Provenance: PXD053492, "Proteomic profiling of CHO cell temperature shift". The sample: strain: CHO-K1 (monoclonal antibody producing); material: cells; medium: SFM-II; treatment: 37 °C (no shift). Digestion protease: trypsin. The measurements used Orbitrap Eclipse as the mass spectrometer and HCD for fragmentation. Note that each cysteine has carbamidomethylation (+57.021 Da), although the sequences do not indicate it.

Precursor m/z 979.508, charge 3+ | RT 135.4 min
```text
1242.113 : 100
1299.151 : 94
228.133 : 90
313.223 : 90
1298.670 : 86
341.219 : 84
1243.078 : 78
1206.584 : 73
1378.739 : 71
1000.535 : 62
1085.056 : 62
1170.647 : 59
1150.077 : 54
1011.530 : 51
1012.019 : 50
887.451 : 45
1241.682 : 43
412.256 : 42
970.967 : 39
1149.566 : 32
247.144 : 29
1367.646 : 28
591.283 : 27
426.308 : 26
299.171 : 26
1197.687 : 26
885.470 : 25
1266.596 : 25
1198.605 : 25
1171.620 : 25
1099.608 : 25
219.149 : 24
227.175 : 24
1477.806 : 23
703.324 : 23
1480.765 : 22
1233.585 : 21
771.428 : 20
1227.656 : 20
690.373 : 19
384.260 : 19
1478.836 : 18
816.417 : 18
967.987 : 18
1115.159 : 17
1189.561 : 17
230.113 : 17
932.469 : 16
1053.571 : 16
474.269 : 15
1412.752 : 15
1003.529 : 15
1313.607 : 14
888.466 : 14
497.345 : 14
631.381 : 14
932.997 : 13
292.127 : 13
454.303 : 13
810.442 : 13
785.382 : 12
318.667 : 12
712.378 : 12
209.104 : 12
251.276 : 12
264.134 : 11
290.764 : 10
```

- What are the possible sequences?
  IGGILANEFSADEAAVHAAVLAINDAVER
Certainty: very strong

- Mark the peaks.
  internal-HA (209.104), internal-IL (227.175), b3 (228.133), internal-LAN (299.171), a4 (313.223), b4 (341.219), internal-ILAN (412.256), a5 (426.308), b5 (454.303), y4 (474.269), y6 (703.324), y16^2+ (810.442), y7 (816.417), y8 (887.451), y18^2+ (932.469), y19^2+ (967.987), y9 (1000.535), y20^2+ (1011.530), y21^2+ (1085.056), y10 (1099.608), y22^2+ (1149.566), y22^2+ 13C (1150.077), y11 (1170.647), y23^2+ (1206.584), y24-NH3^2+ (1233.585), y12 (1241.682), y24^2+ (1242.113), y25^2+ (1298.670), y13 (1378.739), y14 (1477.806)